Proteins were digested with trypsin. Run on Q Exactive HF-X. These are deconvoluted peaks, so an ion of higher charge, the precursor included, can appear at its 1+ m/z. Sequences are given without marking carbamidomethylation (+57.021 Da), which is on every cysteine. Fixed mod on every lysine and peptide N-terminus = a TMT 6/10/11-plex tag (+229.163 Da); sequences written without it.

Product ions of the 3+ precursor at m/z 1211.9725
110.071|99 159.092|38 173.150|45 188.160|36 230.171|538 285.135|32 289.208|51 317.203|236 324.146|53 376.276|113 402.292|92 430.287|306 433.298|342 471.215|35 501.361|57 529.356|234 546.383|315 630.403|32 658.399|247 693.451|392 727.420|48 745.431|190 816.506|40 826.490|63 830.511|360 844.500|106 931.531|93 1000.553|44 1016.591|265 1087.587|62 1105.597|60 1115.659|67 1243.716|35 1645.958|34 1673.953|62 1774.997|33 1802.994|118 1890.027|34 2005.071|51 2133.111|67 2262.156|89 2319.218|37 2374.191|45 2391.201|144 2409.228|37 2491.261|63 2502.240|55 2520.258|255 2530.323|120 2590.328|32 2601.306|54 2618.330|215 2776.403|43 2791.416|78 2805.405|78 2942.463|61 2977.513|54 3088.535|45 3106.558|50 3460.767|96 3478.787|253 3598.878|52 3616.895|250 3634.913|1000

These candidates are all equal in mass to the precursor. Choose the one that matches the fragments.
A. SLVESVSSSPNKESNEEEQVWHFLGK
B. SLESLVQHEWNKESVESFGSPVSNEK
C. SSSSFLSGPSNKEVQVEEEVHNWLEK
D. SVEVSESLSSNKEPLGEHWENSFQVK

A
Tally of matched b and y ions: 24 for A, 4 for B, 2 for C and 2 for D.

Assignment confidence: almost certain, 99%
Ion assignments: 376.276 is y1 +K, 433.298 is y2 +G, 546.383 is y3 +L, 693.451 is y4 +F, 830.511 is y5 +H, 1016.591 is y6 +W, 1115.659 is y7 +V, 1243.716 is y8 +Q, 317.203 is b1 +S, 430.287 is b2 +L, 529.356 is b3 +V, 658.399 is b4 +E, 745.431 is b5 +S, 844.500 is b6 +V, 931.531 is b7 +S, 1105.597 is b9 +SS, 1673.953 is b12 +PNK, 1802.994 is b13 +E, 1890.027 is b14 +S, 2133.111 is b16 +NE, 2262.156 is b17 +E, 2391.201 is b18 +E, 2618.330 is b20 +QV, 3088.535 is b23 +WHF, 727.420 is b5-H2O, 826.490 is b6-H2O, 1000.553 is b8-H2O, 1087.587 is b9-H2O, 2374.191 is b18-NH3, 2502.240 is b19-NH3, 2601.306 is b20-NH3, 289.208 is a1, 402.292 is a2, 501.361 is a3, 630.403 is a4, 816.506 is a6, 1645.958 is a12, 1774.997 is a13, 2590.328 is a20, 285.135 is internal-HF, 324.146 is internal-WH, 471.215 is internal-WHF, 110.071 is imm H, 159.092 is imm W, 230.171 is tag ion